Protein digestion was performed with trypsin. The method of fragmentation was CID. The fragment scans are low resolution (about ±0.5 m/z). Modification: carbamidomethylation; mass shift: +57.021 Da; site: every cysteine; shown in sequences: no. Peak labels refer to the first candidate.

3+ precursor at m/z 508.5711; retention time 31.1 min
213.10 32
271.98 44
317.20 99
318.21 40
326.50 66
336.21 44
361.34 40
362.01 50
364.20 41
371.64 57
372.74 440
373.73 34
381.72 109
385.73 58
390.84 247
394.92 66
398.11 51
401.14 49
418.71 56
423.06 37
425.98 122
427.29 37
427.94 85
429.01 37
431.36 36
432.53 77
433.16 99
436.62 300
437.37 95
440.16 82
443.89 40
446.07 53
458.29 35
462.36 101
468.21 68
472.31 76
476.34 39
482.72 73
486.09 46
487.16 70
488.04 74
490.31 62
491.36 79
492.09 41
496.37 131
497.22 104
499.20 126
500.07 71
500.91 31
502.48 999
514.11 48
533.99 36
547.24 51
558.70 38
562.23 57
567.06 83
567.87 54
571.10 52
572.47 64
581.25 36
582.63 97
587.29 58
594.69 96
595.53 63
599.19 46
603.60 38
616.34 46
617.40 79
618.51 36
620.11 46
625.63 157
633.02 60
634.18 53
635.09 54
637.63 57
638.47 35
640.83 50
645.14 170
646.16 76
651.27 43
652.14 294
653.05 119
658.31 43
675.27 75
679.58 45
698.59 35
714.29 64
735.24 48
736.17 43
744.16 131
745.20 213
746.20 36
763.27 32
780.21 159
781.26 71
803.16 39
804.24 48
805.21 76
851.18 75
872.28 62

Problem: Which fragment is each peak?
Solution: 652.14 = y5+, 780.21 = y6+, 390.84 = y6++, 440.16 = y7++, 514.11 = b4+, 645.14 = b5+, 744.16 = b6+, 372.74 = b6++, 872.28 = b7+, 436.62 = b7++, 567.06 = b9++, 381.72 = y6-H2O++, 502.48 = prec-H2O+++, 646.16 = b5+ 13C, 653.05 = y5+ 13C, 781.26 = y6+ 13C

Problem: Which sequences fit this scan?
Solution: RNNEMVQFNTDR (confidence 99%)

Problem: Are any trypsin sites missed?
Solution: Missed after R1; count 1.

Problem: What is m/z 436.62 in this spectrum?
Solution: m/z 436.62 is identified as b7++, representing the first 7 residues (RNNEMVQ), charge 2+.